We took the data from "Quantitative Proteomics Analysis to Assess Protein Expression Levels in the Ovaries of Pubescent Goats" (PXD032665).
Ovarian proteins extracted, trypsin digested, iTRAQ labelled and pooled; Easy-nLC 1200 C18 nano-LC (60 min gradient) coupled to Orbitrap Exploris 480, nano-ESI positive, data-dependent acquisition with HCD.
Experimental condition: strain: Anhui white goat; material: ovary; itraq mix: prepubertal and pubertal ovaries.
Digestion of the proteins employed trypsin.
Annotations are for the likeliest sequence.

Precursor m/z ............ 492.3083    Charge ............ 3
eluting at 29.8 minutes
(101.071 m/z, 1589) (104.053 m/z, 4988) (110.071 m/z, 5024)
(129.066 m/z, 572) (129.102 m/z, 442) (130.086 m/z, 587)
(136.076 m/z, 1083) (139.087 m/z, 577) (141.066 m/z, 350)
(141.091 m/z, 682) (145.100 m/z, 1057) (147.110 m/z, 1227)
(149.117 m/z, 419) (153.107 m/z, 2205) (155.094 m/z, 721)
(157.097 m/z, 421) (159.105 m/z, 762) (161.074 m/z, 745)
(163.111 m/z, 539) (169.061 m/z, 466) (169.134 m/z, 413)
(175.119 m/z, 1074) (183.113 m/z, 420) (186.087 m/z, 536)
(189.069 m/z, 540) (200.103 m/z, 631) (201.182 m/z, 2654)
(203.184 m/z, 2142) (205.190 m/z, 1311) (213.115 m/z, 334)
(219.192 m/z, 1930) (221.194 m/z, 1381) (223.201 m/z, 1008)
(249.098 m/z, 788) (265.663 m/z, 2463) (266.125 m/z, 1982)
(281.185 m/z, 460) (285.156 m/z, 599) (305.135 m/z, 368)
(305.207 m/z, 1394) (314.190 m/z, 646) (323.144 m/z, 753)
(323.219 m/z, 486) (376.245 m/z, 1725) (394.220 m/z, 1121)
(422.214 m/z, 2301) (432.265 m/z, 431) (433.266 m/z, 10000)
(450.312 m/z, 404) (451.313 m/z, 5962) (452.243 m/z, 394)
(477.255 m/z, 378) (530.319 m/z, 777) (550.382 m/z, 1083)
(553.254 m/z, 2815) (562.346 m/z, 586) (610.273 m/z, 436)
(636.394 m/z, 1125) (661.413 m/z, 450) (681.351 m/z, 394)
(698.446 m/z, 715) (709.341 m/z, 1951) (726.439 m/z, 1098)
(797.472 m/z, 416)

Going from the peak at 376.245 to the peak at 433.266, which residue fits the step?
The spacing comes out at 57.021. That corresponds to glycine (G), residue mass 57.021.

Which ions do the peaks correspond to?
y(1) +K(+304.21) at 451.313, y(2) +V at 550.382, b(1) +(+304.21)-A at 376.245, b(2) +G at 433.266, b(3) +P at 530.319, b(5) +PV at 726.439, b(6) +A at 797.472, y(3)-NH3 at 661.413, a(5) at 698.446, Q immonium at 101.071, whole tag at 305.207

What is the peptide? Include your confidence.
(+304.21)-AGPPVAQVK(+304.21)
Estimated probability: 99%

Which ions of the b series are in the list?
b1, b2, b3, b5 and b6.